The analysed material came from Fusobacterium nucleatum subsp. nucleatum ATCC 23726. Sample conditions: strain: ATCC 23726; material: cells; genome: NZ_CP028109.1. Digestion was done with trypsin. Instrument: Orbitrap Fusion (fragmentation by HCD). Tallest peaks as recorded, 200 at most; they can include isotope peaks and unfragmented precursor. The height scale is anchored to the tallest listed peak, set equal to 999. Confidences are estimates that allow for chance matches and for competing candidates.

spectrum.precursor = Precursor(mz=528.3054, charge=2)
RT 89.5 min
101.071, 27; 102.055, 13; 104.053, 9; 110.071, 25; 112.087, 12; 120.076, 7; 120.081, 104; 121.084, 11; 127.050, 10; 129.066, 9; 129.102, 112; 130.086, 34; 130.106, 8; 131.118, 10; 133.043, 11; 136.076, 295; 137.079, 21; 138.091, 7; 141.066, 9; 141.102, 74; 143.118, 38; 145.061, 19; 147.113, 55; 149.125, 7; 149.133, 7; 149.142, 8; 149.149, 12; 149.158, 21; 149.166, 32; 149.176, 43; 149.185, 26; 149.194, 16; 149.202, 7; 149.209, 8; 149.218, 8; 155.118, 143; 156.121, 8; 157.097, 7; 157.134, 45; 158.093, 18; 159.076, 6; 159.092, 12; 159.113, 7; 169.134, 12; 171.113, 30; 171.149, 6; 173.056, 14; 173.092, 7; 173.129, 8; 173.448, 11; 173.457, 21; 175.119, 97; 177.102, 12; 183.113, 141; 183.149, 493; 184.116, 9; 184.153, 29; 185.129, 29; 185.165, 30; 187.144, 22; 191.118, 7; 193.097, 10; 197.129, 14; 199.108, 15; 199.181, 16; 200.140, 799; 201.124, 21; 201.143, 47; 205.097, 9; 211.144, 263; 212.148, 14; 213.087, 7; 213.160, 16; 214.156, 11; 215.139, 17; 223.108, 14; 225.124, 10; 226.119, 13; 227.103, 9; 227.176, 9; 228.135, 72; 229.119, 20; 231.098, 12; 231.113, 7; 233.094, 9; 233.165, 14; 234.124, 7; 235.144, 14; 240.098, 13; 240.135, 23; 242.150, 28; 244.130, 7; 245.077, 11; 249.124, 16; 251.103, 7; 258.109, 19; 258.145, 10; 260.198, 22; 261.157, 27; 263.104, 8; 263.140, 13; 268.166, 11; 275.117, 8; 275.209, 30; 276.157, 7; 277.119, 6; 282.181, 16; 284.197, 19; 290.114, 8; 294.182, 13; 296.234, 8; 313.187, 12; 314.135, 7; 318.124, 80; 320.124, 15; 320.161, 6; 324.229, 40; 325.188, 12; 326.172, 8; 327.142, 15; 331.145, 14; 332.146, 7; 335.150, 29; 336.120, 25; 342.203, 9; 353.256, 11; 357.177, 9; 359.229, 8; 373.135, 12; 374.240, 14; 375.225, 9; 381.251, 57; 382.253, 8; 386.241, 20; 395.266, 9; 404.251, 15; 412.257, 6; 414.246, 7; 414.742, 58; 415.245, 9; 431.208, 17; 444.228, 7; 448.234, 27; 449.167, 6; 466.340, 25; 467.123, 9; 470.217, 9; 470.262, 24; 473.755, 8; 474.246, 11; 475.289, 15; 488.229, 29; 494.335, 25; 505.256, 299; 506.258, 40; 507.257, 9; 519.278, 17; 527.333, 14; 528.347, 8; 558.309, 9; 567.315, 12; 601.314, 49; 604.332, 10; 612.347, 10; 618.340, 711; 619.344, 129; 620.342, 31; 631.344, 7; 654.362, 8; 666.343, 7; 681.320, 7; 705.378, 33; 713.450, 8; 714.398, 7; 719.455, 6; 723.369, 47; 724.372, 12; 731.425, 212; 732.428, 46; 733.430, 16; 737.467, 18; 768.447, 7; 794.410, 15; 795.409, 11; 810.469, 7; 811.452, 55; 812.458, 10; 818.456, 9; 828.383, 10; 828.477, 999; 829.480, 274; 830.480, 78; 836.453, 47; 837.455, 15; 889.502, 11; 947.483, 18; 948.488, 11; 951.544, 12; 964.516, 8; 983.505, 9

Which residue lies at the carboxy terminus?
Arginine, R.

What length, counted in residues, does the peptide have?
Its length is 9 residues.

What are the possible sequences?
NIPILGIC[+57.0215]R (0.85) / NIPIIGIC[+57.0215]R (0.10)

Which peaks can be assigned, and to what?
imm R-17 112.087
imm C(cam) 133.043
internal LG-28 143.118
y1-17 158.093
internal LG 171.113
y1 175.119
internal IP-28 183.149
internal IP-28 iso1 184.153
internal IL-28 199.181
a2 200.140
a2 iso1 201.143
internal IP 211.144
internal IP iso1 212.148
internal IL 227.176
b2 228.135
internal ILG 284.197
y2-17 318.124
internal IPI 324.229
b3 325.188
internal GIC[+57.0215] 331.145
internal GIC[+57.0215] iso1 332.146
y2 335.150
internal PILG 381.251
internal PILG iso1 382.253
y7^2 414.742
y7^2 iso1 415.245
y3-17 431.208
internal LGIC[+57.0215] 444.228
y3 448.234
y4-17 488.229
internal PILGI 494.335
y4 505.256
y4 iso1 506.258
y5-17 601.314
y5 618.340
y5 iso1 619.344
y5 iso2 620.342
internal PILGIC[+57.0215] 654.362
y6-17 714.398
y6 731.425
y6 iso1 732.428
y6 iso2 733.430
y7-17 811.452
y7-17 iso1 812.458
y7 828.477
y7 iso1 829.480
y7 iso2 830.480

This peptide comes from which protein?
Peptidase C26 (HMPREF0397_1539, D5REA4), residues 109 to 117.

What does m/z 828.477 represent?
At m/z 828.477: y7, corresponding to the last 7 residues (PILGICR), charge 1+.

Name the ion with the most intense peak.
m/z 828.477 is due to y7, that is, the last 7 residues (PILGICR), charge 1+.